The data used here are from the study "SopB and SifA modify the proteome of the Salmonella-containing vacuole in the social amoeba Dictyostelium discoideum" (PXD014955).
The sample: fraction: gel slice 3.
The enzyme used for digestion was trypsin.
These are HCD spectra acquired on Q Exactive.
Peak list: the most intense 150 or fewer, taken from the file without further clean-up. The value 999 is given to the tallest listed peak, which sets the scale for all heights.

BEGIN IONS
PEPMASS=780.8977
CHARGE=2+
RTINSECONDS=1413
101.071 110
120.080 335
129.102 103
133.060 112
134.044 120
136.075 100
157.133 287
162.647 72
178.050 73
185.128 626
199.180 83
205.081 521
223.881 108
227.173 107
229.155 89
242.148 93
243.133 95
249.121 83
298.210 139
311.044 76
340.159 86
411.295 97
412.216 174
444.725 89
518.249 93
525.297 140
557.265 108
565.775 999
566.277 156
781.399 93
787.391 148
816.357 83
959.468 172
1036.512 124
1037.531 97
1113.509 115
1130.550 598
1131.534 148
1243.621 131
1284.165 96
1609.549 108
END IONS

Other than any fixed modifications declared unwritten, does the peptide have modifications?
No, nothing to report.

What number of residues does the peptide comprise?
It has 15 residues.

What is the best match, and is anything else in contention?
SPLNLFDTANGLIAD (prob. 99%)

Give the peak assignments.
120.080 is imm(F), 134.044 is y1, 205.081 is y2, 298.210 is int(LIA), 412.216 is b4, 525.297 is b5, 787.391 is b7, 959.468 is b9, 1113.509 is b11-NH3, 1130.550 is b11, 1243.621 is b12

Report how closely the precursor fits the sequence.
The m/z should be 780.8988 in theory, so the error is -1.5 ppm.

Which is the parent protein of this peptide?
Major vault protein beta (mvpB, P54659, Dictyostelium discoideum), residues 823 to 837.

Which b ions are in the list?
b4, b5, b7, b9, b11 and b12.